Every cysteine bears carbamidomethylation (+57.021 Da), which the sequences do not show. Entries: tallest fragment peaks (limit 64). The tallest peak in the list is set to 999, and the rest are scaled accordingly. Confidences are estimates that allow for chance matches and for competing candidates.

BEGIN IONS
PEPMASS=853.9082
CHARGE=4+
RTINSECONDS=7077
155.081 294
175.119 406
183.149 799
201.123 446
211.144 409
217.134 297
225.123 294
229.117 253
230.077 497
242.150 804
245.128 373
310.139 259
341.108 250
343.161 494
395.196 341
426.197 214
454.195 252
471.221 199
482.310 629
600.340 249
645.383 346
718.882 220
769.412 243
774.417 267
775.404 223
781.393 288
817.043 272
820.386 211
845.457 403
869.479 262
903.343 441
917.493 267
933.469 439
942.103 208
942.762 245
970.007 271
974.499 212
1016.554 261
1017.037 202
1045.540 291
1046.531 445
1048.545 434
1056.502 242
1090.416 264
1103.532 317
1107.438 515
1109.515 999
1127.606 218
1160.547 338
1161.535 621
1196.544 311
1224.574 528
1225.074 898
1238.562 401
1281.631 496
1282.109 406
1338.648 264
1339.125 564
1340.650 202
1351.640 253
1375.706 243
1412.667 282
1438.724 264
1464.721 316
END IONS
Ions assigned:
* 395.196 = y3
* 933.469 = y8
* 1438.724 = y12
* 1048.545 = y19^2
* 903.343 = b8
* 1107.438 = b10
* 1090.416 = b10-NH3
Peptide: APECTTENFGPIGTGPFVVTEFKPNDVITM(+15.99)K 0.60; none of these 0.40

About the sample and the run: Species in the dataset: Alteromonas macleodii and Ruegeria pomeroyi DSS-3. Sample conditions: strain: DSS-3; material: cells; medium: acetate. Proteins were cut into peptides with trypsin. Data acquired on Orbitrap Fusion.